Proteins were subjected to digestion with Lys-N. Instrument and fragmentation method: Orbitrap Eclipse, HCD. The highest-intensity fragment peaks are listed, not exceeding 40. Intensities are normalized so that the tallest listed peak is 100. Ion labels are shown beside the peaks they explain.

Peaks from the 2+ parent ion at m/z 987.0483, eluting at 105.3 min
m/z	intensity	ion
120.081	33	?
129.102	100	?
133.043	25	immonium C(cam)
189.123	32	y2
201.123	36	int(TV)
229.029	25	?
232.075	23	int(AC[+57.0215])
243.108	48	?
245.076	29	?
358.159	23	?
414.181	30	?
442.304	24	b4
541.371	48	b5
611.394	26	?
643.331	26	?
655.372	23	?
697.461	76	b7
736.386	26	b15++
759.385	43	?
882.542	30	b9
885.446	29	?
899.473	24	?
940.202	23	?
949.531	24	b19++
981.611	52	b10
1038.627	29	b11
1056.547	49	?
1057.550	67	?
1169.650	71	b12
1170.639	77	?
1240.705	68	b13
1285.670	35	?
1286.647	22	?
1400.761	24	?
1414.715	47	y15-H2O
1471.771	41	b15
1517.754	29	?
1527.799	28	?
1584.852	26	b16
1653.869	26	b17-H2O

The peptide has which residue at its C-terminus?
Glycine (G).

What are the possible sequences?
KITVVGVGQVGMAC[+57.0215]AISILG (confidence 0.99)

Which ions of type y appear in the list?
y2.